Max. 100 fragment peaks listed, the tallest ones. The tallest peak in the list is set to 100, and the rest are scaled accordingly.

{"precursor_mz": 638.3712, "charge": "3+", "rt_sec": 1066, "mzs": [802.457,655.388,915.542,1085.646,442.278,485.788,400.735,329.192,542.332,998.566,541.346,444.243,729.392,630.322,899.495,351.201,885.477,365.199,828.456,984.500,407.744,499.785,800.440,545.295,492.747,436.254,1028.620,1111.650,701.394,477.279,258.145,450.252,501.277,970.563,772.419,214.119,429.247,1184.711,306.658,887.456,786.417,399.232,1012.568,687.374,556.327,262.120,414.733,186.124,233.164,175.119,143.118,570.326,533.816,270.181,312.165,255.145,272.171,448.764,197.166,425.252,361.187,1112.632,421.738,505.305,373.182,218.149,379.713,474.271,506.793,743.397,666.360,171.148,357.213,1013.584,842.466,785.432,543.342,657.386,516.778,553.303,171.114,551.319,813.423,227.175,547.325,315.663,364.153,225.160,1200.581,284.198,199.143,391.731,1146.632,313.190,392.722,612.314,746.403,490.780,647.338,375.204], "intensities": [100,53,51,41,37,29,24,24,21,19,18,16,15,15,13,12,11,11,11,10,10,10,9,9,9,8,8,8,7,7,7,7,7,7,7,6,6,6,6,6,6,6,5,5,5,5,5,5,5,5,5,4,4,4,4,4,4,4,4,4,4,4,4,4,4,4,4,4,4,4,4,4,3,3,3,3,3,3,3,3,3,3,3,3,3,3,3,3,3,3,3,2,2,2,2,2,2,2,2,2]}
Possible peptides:
- TRDKEVVGLLFNVLGPR, secure, 99%
Modifications: none
Calculated monoisotopic mass: 1912.0894 Da
Precursor mass error: +1.2 ppm
Bonds covered: 14 of 16
Precursor neutral mass: 1912.092 Da
Residues whose order the peaks leave open: T1-D3
Peak annotations: {"y1": 175.12, "y2": 272.17, "y3": 329.19, "y4": 442.28, "y5": 541.35, "y6": 655.39, "y7": 802.46, "y8": 915.54, "y9": 1028.62, "y10": 1085.65, "y11": 1184.71, "b3": 373.18, "b4": 501.28, "b5": 630.32, "b5 2+": 315.66, "b6": 729.39, "b6 2+": 365.20, "b7": 828.46, "b7 2+": 414.73, "b8": 885.48, "b9": 998.57, "b9 2+": 499.79, "b10": 1111.65, "b10 2+": 556.33, "y2-NH3": 255.15, "y3-NH3": 312.17, "y4-NH3": 425.25, "y7-NH3": 785.43, "b5-H2O": 612.31, "b5-H2O 2+": 306.66, "b9-H2O 2+": 490.78, "b10-H2O 2+": 547.33, "a6": 701.39, "a9": 970.56, "int. GL-CO": 143.12, "int. GL": 171.11, "int. VV-CO": 171.15, "int. NV-CO": 186.12, "int. VV": 199.14, "int. NV": 214.12, "int. LL": 227.18, "int. KE": 258.15, "int. FN": 262.12, "int. VGL": 270.18, "int. GLL": 284.20, "int. KEV": 357.21, "int. FNV": 361.19, "int. LFN": 375.20, "int. LFNV": 474.27}

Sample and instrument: The sample: organism: unclassified Chromatiaceae bacterium; strain: isolate SS13; material: cells. The proteins had been digested by trypsin. MS/MS acquired on Q Exactive HF.